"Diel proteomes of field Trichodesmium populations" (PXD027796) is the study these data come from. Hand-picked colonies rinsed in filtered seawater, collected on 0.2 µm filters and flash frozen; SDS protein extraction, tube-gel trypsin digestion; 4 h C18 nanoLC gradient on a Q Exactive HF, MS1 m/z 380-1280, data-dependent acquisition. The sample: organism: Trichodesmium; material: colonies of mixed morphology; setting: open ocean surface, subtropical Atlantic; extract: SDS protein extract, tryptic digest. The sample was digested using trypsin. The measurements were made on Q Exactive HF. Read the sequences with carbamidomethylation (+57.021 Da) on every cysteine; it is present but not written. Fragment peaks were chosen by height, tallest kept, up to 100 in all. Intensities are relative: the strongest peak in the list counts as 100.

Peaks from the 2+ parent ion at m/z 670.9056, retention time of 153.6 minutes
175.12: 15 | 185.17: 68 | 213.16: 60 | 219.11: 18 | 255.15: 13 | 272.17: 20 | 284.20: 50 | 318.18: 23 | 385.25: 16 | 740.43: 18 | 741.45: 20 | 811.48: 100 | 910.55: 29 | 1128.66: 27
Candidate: LVAFVANGAILPR [0.99]
Modifications: none; Molecular formula: C63H105N17O15; Theoretical neutral mass: 1339.7976 Da; Error: -0.7 ppm; Intensity explained: 96%; Bonds covered: 8 of 12; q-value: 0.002; Peptide ends: one end was not made by the enzyme; Order not shown by the fragments: L1-V2, N7-I10
Peak labels: 811.48 is y8, 185.17 is a2, 213.16 is b2, 284.20 is b3, 910.55 is y9, 1128.66 is y11, 318.18 is internal-VAF, 272.17 is y2, 219.11 is internal-AF, 740.43 is y7, 385.25 is y3, 175.12 is y1, 255.15 is y2-NH3